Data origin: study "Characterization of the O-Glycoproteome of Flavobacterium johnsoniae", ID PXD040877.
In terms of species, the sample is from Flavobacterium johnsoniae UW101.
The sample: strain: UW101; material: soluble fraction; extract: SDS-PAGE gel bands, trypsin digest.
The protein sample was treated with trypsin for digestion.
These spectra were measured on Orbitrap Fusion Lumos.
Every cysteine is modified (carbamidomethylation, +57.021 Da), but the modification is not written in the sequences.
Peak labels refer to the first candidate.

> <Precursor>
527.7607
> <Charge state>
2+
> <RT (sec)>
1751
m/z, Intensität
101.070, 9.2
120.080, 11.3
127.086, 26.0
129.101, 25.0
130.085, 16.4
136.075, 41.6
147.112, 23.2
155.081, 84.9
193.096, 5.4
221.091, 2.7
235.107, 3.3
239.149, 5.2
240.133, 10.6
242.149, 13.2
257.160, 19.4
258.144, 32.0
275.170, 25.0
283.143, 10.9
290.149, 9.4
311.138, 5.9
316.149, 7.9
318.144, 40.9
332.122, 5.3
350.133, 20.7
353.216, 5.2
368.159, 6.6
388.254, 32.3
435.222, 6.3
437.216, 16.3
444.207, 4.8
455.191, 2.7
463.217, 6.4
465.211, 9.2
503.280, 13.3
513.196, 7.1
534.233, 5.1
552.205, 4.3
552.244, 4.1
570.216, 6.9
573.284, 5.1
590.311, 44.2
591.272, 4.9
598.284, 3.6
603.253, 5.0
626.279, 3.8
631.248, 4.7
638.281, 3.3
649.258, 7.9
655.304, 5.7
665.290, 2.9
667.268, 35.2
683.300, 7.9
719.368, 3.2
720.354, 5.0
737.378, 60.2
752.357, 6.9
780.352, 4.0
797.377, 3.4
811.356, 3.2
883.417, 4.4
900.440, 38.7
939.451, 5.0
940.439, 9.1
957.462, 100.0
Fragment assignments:
ion	m/z
y1	147.112
y2	275.170
y3	388.254
b2	221.091
b6	667.268
b7	780.352
y1-H2O	129.101
y1-NH3	130.085
y2-H2O	257.160
y2-NH3	258.144
b6-H2O	649.258
a2	193.096
a7	752.357
imm Q	101.070
imm F	120.080
imm Y	136.075
Proposed peptides: {"YGSPDFIQK": 0.65, "YGPSDFIQK": 0.30}
The peaks leave doubt about the order of one residue pair.